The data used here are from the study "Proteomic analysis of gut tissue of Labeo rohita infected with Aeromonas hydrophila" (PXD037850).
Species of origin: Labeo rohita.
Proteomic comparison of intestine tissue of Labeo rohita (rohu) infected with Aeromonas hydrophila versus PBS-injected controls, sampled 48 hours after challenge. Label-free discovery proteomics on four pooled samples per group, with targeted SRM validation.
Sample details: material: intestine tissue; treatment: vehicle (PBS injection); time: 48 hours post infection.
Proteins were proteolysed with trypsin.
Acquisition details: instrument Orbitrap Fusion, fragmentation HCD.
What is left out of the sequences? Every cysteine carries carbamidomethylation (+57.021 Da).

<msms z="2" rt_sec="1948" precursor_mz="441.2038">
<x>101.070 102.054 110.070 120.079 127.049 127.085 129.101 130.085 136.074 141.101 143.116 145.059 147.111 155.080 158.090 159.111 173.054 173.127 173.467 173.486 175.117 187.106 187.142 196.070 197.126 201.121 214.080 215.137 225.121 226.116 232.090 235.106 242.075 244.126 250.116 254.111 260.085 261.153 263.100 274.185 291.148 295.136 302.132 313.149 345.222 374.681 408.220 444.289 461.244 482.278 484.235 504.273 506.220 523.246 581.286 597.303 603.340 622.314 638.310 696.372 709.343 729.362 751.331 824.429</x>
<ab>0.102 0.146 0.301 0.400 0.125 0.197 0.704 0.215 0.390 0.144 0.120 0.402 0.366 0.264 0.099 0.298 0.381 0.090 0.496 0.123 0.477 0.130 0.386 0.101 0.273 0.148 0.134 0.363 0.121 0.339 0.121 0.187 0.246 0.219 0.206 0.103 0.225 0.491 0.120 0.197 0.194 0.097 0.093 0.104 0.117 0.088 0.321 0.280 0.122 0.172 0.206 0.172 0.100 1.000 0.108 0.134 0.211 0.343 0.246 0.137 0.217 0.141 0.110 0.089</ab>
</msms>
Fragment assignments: 120.079 -> imm F, 129.101 -> y1-H2O, 130.085 -> y1-NH3, 145.059 -> a2, 147.111 -> y1, 173.054 -> b2, 232.090 -> a3, 242.075 -> b3-H2O, 244.126 -> y2-NH3, 260.085 -> b3, 261.153 -> y2, 302.132 -> SVD internal, 374.681 -> y7-H2O²⁺, 408.220 -> y3, 506.220 -> y4-NH3, 523.246 -> y4, 622.314 -> y5, 709.343 -> y6
Top hit: DGSVDFNK, high, 99%
Formula: C37H56N10O15
Theoretical neutral mass: 880.3927 Da
Explained intensity: 40%
Bonds covered: 6 of 7
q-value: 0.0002
Organism: Labeo rohita
Order not shown by the fragments: D1-G2